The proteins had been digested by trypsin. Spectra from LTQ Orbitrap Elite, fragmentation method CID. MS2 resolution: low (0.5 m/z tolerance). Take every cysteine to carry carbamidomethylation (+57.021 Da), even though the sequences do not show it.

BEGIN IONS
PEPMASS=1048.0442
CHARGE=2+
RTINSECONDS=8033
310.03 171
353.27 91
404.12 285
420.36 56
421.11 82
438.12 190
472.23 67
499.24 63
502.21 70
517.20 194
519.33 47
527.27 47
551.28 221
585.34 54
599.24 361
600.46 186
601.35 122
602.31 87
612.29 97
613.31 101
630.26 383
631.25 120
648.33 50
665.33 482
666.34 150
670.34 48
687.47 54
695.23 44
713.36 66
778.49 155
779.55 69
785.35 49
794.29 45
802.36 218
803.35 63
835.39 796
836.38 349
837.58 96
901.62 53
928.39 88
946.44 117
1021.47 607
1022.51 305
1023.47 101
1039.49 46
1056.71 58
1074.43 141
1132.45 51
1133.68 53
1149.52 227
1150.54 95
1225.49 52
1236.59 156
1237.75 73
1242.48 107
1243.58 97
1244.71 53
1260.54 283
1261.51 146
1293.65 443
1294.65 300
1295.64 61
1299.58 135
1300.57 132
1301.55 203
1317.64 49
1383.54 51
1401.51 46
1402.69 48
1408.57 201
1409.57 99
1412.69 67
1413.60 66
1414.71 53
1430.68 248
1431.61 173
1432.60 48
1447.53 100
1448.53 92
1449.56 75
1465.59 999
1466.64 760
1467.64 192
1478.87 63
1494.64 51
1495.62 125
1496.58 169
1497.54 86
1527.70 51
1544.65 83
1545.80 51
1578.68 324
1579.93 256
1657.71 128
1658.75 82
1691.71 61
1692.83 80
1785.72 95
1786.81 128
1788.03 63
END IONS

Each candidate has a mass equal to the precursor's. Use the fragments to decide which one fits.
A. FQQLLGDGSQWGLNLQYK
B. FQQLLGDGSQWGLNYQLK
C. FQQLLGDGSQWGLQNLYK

FQQLLGDGSQWGLNLQYK, choice A.

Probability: 99%
Assignments:
310.03,y2
404.12,b3
421.11,y3-NH3
438.12,y3
499.24,b4-H2O
517.20,b4
551.28,y4
612.29,b5-H2O
613.31,b5-NH3
630.26,b5
631.25,b5 isotope
648.33,y5-NH3
665.33,y5
666.34,y5 isotope
670.34,b6-NH3
778.49,y6
779.55,y6 isotope
785.35,b7-NH3
802.36,b7
803.35,b7 isotope
835.39,y7
836.38,y7 isotope
928.39,b9-H2O
946.44,b9
1021.47,y8
1022.51,y8 isotope
1074.43,b10
1132.45,y9-NH3
1149.52,y9
1150.54,y9 isotope
1236.59,y10
1237.75,y10 isotope
1242.48,b11-H2O
1243.58,b11-H2O isotope
1260.54,b11
1261.51,b11 isotope
1293.65,y11
1294.65,y11 isotope
1299.58,b12-H2O
1317.64,b12
1402.69,a13
1408.57,y12
1409.57,y12 isotope
1412.69,b13-H2O
1430.68,b13
1431.61,b13 isotope
1447.53,y13-H2O
1448.53,y13-H2O isotope
1465.59,y13
1466.64,y13 isotope
1527.70,b14-NH3
1544.65,b14
1545.80,b14 isotope
1578.68,y14
1657.71,b15
1658.75,b15 isotope
1691.71,y15
1692.83,y15 isotope
1785.72,b16
1786.81,b16 isotope